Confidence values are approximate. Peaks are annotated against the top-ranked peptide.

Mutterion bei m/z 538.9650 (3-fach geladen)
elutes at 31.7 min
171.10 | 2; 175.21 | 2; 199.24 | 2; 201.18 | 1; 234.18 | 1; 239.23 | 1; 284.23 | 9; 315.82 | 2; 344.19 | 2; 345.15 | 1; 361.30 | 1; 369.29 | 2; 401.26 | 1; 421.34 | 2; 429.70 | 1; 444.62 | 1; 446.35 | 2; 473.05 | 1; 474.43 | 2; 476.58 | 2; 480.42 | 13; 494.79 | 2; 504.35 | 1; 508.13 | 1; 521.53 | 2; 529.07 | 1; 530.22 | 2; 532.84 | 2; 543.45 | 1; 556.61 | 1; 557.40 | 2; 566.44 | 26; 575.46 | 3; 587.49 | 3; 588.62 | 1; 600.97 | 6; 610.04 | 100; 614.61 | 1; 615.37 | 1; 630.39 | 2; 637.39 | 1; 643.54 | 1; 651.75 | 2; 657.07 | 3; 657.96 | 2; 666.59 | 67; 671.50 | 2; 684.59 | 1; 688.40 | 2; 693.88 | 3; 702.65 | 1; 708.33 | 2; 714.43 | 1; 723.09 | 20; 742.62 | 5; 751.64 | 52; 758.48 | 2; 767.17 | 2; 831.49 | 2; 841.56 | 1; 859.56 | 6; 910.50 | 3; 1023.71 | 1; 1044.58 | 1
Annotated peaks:
b_2 171.10
y_1 175.21
b_3 284.23
y_5²⁺ 315.82
y_8²⁺ 480.42
y_10²⁺ 566.44
y_11-H2O²⁺ 600.97
y_11²⁺ 610.04
y_5 630.39
y_12²⁺ 666.59
y_13²⁺ 723.09
y_14²⁺ 751.64
Proposed peptide: LGLLSGDTVEIRGER
ID confidence: almost certain
Other contenders: none
Elemental formula: C68H119N21O24 | Calculated mass: 1613.8737 Da | Precursor error: -0.3 ppm | Matched intensity: 76% | Bonds covered: 8 of 14 | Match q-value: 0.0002 | Observed mass: 1613.873 Da

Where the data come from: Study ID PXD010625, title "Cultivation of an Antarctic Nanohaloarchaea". Sample conditions: run type: fraction series; organism: Candidatus Nanohaloarchaeum antarcticus with Halorubrum lacusprofundi (enrichment co-culture); material: cells (whole cell protein extract); extract: SDS-PAGE gel slice, in-gel trypsin digest; fraction: gel slice 95-175 kDa. Digestion enzyme: trypsin. Acquisition was done on Orbitrap Fusion Lumos. Fragment m/z values are accurate only to about 0.5.